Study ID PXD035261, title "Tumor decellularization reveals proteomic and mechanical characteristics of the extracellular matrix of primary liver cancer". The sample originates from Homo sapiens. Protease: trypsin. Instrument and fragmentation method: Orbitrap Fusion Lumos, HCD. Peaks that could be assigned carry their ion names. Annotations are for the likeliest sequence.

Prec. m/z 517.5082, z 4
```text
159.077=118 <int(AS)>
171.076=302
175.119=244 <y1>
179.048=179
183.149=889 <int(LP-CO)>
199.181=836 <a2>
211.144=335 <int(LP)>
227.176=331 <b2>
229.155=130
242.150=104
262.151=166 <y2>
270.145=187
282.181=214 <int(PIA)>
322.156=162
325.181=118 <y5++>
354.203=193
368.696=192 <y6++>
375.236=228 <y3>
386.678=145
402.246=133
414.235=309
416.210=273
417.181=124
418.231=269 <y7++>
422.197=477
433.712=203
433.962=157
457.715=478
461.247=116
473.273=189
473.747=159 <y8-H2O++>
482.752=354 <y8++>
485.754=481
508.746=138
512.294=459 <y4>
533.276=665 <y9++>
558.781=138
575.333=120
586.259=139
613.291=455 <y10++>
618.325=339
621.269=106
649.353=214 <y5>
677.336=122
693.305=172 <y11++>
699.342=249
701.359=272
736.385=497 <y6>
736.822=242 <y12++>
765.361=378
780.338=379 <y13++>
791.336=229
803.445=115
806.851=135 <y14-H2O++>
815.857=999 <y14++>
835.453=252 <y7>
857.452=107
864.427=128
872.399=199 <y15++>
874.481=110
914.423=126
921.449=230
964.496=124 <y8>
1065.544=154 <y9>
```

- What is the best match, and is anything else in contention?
  ILPIASSC[+57.0215]C[+57.0215]TEVSHHISR
Posterior probability: 0.99